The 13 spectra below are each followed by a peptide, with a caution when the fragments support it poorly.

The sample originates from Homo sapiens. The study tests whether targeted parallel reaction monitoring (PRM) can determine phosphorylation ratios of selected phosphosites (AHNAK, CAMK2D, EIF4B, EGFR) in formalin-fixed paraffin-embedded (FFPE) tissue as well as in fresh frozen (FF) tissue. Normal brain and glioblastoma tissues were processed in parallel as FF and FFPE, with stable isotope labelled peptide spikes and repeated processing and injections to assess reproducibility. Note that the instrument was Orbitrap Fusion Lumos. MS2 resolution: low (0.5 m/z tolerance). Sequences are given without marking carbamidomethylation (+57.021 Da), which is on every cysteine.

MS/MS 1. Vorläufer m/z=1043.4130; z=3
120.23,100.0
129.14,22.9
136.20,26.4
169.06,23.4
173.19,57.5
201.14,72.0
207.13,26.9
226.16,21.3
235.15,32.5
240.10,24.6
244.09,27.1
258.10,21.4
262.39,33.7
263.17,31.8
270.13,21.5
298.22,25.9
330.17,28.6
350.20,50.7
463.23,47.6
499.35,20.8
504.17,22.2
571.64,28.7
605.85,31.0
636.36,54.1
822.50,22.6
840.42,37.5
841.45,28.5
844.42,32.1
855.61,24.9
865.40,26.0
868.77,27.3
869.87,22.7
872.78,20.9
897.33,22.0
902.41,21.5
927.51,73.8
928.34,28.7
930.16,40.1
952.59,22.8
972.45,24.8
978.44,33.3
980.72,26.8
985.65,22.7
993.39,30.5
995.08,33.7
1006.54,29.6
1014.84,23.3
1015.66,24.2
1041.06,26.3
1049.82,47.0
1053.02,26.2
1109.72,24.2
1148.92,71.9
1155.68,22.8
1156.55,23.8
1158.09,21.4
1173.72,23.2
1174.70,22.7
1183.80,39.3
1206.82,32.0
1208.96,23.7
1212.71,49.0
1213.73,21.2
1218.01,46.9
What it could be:
#1 LSFDSS(ph)PTSS(ph)TDGHSSYGLDSGFCTISR [outside chance]
#2 LSFDSSPTS(ph)S(ph)TDGHSSYGLDSGFCTISR [outside chance]
#3 LSFDSSPT(ph)SS(ph)TDGHSSYGLDSGFCTISR [outside chance]
#4 LSFDSS(ph)PTS(ph)STDGHSSYGLDSGFCTISR [outside chance]
Annotation (first sequence): {"y2+": 262.39, "y5+": 636.36, "y7+": 840.42, "y8+": 927.51, "y10+": 1155.68, "y11+": 1212.71, "y16++": 872.78, "y17++": 930.16, "y18++": 980.72, "y21++": 1158.09, "y22++": 1206.82, "b2+": 201.14, "b4+": 463.23, "b22++": 1173.72, "y2-H2O+": 244.09, "y7-H2O+": 822.50, "b3-H2O+": 330.17, "b8-H2O+": 897.33, "b18-H2O++": 978.44, "b19-H3PO4++": 995.08, "a2+": 173.19, "imm(F)": 120.23, "imm(Y)": 136.20, "y8+ iso1": 928.34, "y11+ iso1": 1213.73}

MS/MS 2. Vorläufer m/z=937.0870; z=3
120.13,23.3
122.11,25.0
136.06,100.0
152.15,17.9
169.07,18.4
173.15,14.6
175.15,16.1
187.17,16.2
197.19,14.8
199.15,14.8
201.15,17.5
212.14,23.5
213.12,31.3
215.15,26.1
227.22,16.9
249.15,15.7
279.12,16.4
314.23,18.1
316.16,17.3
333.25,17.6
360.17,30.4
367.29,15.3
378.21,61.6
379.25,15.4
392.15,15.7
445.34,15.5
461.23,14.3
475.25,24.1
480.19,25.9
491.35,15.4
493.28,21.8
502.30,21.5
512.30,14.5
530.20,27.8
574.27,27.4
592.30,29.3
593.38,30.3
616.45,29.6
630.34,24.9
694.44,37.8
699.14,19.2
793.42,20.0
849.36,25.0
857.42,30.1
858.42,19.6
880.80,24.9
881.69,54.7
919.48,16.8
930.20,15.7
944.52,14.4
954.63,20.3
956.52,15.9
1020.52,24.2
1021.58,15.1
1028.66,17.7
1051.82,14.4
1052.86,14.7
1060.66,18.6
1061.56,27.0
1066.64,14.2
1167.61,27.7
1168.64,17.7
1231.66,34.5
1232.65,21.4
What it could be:
#1 VDYLTPDFPSLS(ph)YPNYYTLM(ox)TGR [uncertain]
#2 VDYLTPDFPS(ph)LSYPNYYTLM(ox)TGR [outside chance]
Annotation (first sequence): {"y1+": 175.15, "y3+": 333.25, "y4+": 480.19, "y5+": 593.38, "y6+": 694.44, "y7+": 857.42, "y8+": 1020.52, "y10+": 1231.66, "y14++": 881.69, "y15++": 930.20, "b2+": 215.15, "b3+": 378.21, "b4+": 491.35, "b5+": 592.30, "y3-NH3+": 316.16, "y16-H3PO4++": 954.63, "y20-H3PO4++": 1167.61, "b2-H2O+": 197.19, "b3-H2O+": 360.17, "b5-H2O+": 574.27, "a2+": 187.17, "imm(F)": 120.13, "imm(Y)": 136.06, "b3+ iso1": 379.25, "y7+ iso1": 858.42, "y8+ iso1": 1021.58, "y10+ iso1": 1232.65}

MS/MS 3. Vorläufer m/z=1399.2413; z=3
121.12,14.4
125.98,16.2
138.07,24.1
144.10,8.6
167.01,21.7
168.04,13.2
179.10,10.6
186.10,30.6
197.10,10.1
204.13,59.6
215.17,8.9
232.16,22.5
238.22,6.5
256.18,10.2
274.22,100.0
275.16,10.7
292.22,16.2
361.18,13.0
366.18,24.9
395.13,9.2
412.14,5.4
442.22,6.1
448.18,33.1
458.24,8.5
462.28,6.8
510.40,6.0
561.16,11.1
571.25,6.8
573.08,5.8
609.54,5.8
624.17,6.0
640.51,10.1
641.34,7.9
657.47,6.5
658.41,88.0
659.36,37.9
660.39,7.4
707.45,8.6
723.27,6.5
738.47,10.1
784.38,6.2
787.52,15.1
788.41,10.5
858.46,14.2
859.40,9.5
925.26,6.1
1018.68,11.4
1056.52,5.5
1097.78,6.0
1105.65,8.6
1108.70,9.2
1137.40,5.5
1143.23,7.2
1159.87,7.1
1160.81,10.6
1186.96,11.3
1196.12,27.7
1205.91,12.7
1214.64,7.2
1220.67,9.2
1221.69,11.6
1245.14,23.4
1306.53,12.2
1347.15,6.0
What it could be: unknown

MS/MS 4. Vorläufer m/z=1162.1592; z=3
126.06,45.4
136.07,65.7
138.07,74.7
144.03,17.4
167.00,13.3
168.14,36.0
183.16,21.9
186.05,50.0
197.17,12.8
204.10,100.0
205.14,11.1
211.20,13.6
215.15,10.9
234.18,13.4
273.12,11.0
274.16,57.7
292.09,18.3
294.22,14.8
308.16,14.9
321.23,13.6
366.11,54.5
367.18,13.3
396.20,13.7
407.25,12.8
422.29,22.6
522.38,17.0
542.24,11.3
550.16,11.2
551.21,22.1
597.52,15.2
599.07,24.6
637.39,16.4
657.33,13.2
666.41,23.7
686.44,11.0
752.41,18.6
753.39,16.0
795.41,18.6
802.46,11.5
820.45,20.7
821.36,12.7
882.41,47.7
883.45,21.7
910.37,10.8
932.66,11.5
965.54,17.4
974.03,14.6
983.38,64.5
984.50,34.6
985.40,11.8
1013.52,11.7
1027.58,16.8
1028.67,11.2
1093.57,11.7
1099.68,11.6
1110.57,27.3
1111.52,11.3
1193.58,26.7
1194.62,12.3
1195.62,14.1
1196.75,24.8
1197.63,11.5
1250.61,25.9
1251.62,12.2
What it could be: no peptide assigned

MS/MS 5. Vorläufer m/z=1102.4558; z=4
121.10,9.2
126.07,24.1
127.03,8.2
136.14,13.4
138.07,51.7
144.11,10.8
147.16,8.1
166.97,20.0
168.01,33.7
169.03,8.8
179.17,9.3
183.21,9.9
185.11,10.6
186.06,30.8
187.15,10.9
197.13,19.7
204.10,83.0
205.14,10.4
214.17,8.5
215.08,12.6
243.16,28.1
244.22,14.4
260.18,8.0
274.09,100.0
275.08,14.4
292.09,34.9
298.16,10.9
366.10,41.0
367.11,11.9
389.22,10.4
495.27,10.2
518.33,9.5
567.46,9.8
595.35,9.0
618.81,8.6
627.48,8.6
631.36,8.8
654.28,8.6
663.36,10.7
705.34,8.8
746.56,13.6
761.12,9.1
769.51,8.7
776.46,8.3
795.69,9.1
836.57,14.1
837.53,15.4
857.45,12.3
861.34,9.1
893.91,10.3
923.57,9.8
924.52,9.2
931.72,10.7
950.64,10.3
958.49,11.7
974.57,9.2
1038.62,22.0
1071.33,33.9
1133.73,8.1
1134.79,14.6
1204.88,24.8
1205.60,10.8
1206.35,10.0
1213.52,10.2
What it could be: none found

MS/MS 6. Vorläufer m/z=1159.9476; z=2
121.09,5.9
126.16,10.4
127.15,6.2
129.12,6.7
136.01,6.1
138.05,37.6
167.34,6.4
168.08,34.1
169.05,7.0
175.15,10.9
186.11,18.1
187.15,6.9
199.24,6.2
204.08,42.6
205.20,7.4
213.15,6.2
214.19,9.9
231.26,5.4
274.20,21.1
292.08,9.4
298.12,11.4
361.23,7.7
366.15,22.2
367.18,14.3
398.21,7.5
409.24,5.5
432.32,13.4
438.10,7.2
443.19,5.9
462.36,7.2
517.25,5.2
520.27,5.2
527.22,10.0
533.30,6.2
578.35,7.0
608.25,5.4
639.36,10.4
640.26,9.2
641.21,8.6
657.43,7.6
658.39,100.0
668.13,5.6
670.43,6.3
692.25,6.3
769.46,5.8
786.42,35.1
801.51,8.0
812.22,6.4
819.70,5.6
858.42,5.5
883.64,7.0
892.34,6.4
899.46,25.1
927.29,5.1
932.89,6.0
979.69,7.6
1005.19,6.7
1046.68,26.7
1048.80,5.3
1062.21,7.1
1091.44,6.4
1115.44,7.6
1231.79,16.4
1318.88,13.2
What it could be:
#1 LS(ph)DCS(ph)DYSGQFLQPEAWR [uncertain]
#2 LSDCS(ph)DY(ph)SGQFLQPEAWR [outside chance]
#3 LS(ph)DCSDY(ph)SGQFLQPEAWR [outside chance]
#4 LS(ph)DCSDYS(ph)GQFLQPEAWR [outside chance]
Annotation (first sequence): {"y1+": 175.15, "y2+": 361.23, "y3+": 432.32, "y5+": 658.39, "y6+": 786.42, "y7+": 899.46, "y8+": 1046.68, "y10+": 1231.79, "y11+": 1318.88, "y6-NH3+": 769.46, "b3-H3PO4+": 298.12, "imm(Y)": 136.01}

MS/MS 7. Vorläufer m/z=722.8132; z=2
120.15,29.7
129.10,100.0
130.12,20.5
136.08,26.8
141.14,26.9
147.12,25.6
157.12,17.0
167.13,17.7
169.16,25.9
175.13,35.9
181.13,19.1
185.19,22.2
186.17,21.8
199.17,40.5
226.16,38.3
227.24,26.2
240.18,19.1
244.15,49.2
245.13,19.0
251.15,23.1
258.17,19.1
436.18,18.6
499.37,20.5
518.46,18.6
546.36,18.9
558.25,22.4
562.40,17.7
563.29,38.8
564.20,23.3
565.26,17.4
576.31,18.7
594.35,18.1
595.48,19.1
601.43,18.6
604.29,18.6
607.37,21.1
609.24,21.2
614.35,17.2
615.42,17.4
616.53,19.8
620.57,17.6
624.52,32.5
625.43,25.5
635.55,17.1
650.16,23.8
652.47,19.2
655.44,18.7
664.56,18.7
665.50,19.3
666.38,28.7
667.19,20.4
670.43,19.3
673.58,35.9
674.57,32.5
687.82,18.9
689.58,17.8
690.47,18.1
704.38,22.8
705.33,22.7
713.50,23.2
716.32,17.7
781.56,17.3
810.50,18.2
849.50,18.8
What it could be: no reliable match

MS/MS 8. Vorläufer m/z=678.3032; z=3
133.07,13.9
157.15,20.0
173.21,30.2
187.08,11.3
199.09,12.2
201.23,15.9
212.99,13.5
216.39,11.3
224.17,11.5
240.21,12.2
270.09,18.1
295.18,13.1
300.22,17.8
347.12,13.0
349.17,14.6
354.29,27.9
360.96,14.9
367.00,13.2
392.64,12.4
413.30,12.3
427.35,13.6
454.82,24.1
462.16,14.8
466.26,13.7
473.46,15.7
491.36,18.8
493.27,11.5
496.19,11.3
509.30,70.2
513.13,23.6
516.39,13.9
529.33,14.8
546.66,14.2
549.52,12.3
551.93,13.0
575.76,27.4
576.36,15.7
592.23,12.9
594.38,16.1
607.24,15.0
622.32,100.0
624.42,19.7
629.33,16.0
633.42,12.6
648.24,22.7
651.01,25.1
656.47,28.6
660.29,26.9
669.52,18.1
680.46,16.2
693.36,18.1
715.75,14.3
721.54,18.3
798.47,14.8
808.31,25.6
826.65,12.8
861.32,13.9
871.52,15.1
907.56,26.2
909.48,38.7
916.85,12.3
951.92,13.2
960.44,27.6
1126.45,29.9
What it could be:
#1 SLPS(ph)VETLGCTSVICSDK [favoured]
#2 S(ph)LPSVETLGCTSVICSDK [outside chance]
#3 SLPSVET(ph)LGCTSVICSDK [outside chance]
Annotation (first sequence): {"y3+": 349.17, "y4+": 509.30, "y5+": 622.32, "y6+": 721.54, "y7+": 808.31, "y8+": 909.48, "y10+": 1126.45, "y16++": 916.85, "b2+": 201.23, "b6+": 693.36, "b8+": 907.56, "b5-H3PO4+": 466.26, "a2+": 173.21}

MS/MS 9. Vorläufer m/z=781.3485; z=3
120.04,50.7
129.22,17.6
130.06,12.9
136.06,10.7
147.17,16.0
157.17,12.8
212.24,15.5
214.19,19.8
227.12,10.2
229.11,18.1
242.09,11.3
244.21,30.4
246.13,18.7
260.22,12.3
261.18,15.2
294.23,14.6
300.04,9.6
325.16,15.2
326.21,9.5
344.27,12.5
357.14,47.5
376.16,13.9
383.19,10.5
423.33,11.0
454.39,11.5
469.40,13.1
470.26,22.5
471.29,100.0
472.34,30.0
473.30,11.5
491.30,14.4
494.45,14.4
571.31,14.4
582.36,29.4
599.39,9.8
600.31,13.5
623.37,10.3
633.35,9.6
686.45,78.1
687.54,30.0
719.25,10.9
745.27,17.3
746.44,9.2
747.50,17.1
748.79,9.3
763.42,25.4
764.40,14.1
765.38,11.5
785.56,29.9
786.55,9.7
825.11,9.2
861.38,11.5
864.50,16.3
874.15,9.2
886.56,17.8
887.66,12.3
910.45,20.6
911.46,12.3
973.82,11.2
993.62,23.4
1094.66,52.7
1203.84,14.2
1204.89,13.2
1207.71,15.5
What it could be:
#1 YSSCS(ph)TIFLDDSTVSQPNLK [outside chance]
#2 YS(ph)SCSTIFLDDSTVSQPNLK [outside chance]
#3 YSS(ph)CSTIFLDDSTVSQPNLK [outside chance]
#4 YSSCST(ph)IFLDDSTVSQPNLK [outside chance]
Annotation (first sequence): {"y1+": 147.17, "y2+": 260.22, "y4+": 471.29, "y5+": 599.39, "y6+": 686.45, "y7+": 785.56, "y8+": 886.56, "y5-NH3+": 582.36, "y16-H3PO4++": 874.15, "b7-H2O+": 861.38, "a4+": 470.26, "precursor-H3PO4+++": 748.79, "imm(F)": 120.04, "imm(Y)": 136.06, "y4+ iso1": 472.34, "y6+ iso1": 687.54, "y7+ iso1": 786.55}

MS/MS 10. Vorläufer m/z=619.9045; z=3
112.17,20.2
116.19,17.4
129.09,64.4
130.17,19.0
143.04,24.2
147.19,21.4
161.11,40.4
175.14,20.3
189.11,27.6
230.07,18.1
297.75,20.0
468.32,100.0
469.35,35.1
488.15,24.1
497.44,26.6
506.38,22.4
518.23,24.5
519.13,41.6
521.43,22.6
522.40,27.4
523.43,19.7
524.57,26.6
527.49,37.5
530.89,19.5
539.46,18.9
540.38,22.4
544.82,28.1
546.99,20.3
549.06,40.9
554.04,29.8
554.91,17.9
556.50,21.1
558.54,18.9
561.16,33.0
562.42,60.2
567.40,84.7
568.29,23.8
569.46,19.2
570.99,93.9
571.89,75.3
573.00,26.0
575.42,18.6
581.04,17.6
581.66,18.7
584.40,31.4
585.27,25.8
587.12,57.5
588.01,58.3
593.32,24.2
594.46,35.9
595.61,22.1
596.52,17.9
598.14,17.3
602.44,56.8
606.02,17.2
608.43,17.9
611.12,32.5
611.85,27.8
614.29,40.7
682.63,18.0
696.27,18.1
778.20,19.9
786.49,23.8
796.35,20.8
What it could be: no confident match

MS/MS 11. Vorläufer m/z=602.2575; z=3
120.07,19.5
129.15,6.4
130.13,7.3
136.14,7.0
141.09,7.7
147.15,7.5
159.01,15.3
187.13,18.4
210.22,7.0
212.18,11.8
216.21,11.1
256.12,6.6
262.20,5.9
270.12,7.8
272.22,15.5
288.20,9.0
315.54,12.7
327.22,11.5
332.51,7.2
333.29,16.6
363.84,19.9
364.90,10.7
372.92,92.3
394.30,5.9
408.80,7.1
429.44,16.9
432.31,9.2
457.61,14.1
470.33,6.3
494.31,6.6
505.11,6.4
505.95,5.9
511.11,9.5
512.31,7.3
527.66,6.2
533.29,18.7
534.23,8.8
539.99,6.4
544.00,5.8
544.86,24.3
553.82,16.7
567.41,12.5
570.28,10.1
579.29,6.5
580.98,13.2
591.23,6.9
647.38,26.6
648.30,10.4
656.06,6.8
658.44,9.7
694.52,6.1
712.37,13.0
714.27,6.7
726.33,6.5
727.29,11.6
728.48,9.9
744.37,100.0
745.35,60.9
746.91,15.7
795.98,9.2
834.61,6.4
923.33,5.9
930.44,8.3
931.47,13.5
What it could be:
#1 ASSVTTFT(ph)GEPNTCPR [uncertain]
#2 ASS(ph)VTTFTGEPNTCPR [outside chance]
#3 ASSVT(ph)TFTGEPNTCPR [outside chance]
#4 ASSVTT(ph)FTGEPNTCPR [outside chance]
Annotation (first sequence): {"y2+": 272.22, "y3+": 432.31, "y4+": 533.29, "y5+": 647.38, "y6+": 744.37, "y6++": 372.92, "y8+": 930.44, "b2+": 159.01, "b7+": 694.52, "y6-H2O+": 726.33, "y10-H3PO4++": 580.98, "b2-H2O+": 141.09, "b4-H2O+": 327.22, "b8-H2O++": 429.44, "imm(F)": 120.07, "y4+ iso1": 534.23, "y5+ iso1": 648.30, "y6+ iso1": 745.35}

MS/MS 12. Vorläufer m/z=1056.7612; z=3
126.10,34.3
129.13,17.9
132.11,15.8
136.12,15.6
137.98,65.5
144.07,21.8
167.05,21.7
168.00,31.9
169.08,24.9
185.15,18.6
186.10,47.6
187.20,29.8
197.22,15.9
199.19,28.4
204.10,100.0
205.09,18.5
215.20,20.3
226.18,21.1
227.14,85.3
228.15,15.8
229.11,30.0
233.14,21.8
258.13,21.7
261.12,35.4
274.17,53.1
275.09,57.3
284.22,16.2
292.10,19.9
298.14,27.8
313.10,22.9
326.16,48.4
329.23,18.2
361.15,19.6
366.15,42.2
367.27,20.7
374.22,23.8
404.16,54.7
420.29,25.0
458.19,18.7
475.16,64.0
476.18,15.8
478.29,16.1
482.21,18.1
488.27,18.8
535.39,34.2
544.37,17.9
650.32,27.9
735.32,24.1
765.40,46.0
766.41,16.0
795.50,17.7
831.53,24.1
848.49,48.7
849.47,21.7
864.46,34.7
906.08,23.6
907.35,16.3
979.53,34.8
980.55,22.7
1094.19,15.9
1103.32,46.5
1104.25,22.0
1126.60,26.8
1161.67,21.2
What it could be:
#1 NCEAPYIPEVSS(ph)PTDTSNFDVDDDCLK [uncertain]
#2 NCEAPYIPEVSSPTDTS(ph)NFDVDDDCLK [outside chance]
#3 NCEAPYIPEVSSPTDT(ph)SNFDVDDDCLK [outside chance]
#4 NCEAPYIPEVSSPT(ph)DTSNFDVDDDCLK [outside chance]
Annotation (first sequence): {"y3+": 420.29, "y4+": 535.39, "y5+": 650.32, "y6+": 765.40, "y7+": 864.46, "y8+": 979.53, "y9+": 1126.60, "b2+": 275.09, "b3+": 404.16, "b4+": 475.16, "b6+": 735.32, "b7+": 848.49, "y16-H3PO4++": 906.08, "b2-NH3+": 258.13, "b4-NH3+": 458.19, "imm(Y)": 136.12, "b4+ iso1": 476.18, "y6+ iso1": 766.41, "b7+ iso1": 849.47, "y8+ iso1": 980.55}

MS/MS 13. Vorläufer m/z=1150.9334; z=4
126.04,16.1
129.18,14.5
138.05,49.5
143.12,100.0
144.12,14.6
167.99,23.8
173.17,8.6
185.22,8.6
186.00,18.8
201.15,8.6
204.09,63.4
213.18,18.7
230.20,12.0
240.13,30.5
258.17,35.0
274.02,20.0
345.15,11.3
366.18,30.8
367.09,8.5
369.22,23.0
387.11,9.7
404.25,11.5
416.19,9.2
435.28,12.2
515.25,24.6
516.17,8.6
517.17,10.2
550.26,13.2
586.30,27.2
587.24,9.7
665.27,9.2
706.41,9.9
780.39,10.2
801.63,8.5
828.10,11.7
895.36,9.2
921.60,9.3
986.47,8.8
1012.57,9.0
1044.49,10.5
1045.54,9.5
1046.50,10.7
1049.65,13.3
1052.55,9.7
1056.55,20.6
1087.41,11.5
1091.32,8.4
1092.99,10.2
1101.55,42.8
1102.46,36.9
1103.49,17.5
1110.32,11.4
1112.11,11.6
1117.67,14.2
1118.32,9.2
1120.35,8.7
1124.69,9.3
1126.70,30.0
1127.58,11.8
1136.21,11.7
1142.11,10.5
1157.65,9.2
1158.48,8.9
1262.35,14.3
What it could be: no peptide assigned